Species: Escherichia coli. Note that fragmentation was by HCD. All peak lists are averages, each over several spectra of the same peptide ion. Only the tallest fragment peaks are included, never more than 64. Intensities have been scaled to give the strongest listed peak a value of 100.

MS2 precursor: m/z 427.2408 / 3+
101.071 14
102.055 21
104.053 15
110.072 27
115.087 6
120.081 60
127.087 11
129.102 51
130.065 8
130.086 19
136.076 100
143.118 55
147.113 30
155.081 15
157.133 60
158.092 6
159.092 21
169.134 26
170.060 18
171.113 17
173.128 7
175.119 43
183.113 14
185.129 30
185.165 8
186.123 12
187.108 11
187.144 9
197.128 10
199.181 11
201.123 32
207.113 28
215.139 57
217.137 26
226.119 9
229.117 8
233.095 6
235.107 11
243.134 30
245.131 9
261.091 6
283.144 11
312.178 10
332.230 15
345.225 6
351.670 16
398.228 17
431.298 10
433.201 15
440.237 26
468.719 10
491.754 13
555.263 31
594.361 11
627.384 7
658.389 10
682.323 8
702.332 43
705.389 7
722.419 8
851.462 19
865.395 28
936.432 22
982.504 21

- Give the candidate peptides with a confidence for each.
  LAIMEQYVGKK, probability 0.99

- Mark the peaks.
  - Imm-Q, 101.07
- Imm-E, 102.06
- Imm-M, 104.05
- y1-H2O, 129.10
- y1-NH3, 130.09
- Imm-Y, 136.08
- y1, 147.11
- a2, 157.13
- b2, 185.13
- y3, 332.23
- y4, 431.30
- y8++, 491.75
- y5, 594.36
- y6-NH3, 705.39
- y6, 722.42
- y7, 851.46
- y8, 982.50